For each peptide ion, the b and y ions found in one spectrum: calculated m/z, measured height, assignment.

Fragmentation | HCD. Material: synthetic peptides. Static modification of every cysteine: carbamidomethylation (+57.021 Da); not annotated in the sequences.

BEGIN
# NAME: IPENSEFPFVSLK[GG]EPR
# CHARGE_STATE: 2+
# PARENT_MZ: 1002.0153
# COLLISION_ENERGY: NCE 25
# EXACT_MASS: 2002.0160
211.1441 : 4 b2+
272.1717 : 19 y2+
401.2143 : 3 y3+
454.2296 : 7 b4+
541.2617 : 4 b5+
643.3522 : 4 y4+
670.3043 : 17 b6+
756.4363 : 7 y5+
817.3727 : 33 b7+
843.4683 : 33 y6+
942.5367 : 7 y7+
945.4733 : 54 y15++
1160.5623 : 9 b10+
1186.6578 : 100 y9+
1333.7263 : 24 y10+
1462.7689 : 7 y11+
1549.8009 : 7 y12+
1663.8439 : 4 y13+
END

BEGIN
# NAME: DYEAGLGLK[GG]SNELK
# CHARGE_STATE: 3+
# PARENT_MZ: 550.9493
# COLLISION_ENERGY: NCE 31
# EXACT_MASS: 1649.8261
147.1128 : 49 y1+
260.1969 : 48 y2+
279.0975 : 59 b2+
408.1401 : 22 b3+
416.7298 : 23 y6++
473.2718 : 25 y7++
501.7826 : 49 y8++
503.2824 : 23 y4+
558.3246 : 36 y9++
586.8353 : 37 y10++
590.3144 : 94 y5+
622.3539 : 49 y11++
686.8752 : 35 y12++
832.4523 : 81 y6+
945.5364 : 19 y7+
1002.5579 : 100 y8+
1172.6633 : 12 y10+
END

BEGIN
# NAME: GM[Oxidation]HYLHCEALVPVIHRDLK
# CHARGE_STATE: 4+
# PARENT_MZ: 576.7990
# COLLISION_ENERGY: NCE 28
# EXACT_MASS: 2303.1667
147.1128 : 26 y1+
205.0641 : 17 b2+
260.1969 : 100 y2+
334.6956 : 9 y5++
342.1230 : 4 b3+
378.1683 : 26 b6++
391.2376 : 13 y6++
458.1837 : 13 b7++
489.2982 : 65 y8++
517.2888 : 22 y13+++
522.7050 : 26 b8++
531.3250 : 9 y4+
538.8324 : 13 y9++
558.2235 : 74 b9++
562.9751 : 13 y14+++
595.3744 : 9 y10++
600.6698 : 13 y15+++
614.7655 : 96 b10++
618.2704 : 9 b5+
630.8929 : 26 y11++
655.0242 : 26 y16+++
664.2997 : 83 b11++
668.3839 : 43 y5+
682.3330 : 39 b17+++
695.4142 : 22 y12++
700.7106 : 48 y17+++
712.8261 : 9 b12++
755.3293 : 13 b6+
775.4296 : 22 y13++
781.4679 : 30 y6+
880.5363 : 9 y7+
977.5891 : 52 y8+
1327.5922 : 9 b11+
END

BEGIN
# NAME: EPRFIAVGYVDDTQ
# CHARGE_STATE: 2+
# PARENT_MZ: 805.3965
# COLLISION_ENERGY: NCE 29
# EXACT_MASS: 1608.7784
147.0764 : 100 y1+
248.1241 : 83 y2+
363.1510 : 10 y3+
383.2037 : 5 b3+
435.7452 : 7 b8++
478.1780 : 17 y4+
517.2769 : 11 b9++
530.2722 : 6 b4+
566.8111 : 2 b10++
577.2464 : 20 y5+
643.3562 : 28 b5+
681.8381 : 2 b12++
714.3933 : 33 b6+
732.3619 : 14 b13++
740.3098 : 3 y6+
797.3312 : 12 y7+
813.4617 : 89 b7+
870.4832 : 42 b8+
896.3996 : 9 y8+
967.4367 : 4 y9+
1033.5465 : 80 b9+
1132.6150 : 64 b10+
1247.6418 : 41 b11+
1362.6688 : 55 b12+
1463.7166 : 26 b13+
END

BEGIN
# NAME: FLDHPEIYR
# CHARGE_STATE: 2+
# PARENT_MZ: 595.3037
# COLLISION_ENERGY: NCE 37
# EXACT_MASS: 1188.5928
175.1190 : 13 y1+
261.1598 : 4 b2+
338.1823 : 5 y2+
339.1845 : 7 y5++
376.1867 : 2 b3+
407.7140 : 10 y6++
451.2664 : 11 y3+
465.2274 : 3 y7++
513.2456 : 5 b4+
521.7695 : 2 y8++
580.3090 : 7 y4+
677.3617 : 100 y5+
739.3409 : 2 b6+
814.4206 : 23 y6+
929.4476 : 13 y7+
1042.5316 : 1 y8+
END